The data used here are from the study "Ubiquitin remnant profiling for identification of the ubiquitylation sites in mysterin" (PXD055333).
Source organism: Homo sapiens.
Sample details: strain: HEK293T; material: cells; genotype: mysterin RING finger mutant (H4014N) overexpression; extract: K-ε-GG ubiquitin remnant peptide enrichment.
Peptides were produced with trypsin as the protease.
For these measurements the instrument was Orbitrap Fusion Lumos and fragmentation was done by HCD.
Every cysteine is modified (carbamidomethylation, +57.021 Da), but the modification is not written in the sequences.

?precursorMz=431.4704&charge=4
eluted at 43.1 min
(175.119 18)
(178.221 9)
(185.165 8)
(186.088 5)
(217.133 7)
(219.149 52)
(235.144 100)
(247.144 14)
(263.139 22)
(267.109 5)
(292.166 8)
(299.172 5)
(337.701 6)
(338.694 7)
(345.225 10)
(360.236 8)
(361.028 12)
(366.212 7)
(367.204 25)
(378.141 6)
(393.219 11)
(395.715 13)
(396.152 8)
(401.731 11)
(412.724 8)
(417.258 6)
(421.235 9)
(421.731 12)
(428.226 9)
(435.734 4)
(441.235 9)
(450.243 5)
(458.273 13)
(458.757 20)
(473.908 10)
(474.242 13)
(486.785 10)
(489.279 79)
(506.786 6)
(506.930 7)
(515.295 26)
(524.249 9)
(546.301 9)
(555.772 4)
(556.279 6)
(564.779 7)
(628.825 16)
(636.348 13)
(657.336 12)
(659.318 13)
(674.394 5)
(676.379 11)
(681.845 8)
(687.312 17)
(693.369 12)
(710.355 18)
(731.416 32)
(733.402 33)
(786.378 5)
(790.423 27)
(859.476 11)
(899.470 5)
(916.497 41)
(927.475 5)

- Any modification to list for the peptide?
  Yes, the peptide has a diglycine remnant of ubiquitin on K11.

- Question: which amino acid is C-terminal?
  Arginine (R)

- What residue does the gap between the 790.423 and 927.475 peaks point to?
  That is a gap of 137.052, so it matches histidine (H) (residue mass 137.059).

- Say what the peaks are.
  y1 +R (175.12) | y2 +K(+114.04) (417.26) | y3 +E (546.30) | y4 +F (693.37) | y5 +P (790.42) | y5^2 (395.72) | y6 +H (927.48) | y9^2 +KEE (657.34) | b2 +FV (247.14) | a2 (219.15)

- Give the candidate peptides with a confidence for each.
    FVYKEEHPFEK(+114.04)R (prob. 0.99)

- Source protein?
  Gamma-aminobutyric acid receptor-associated protein (GABARAP, O95166), residues 3 to 14.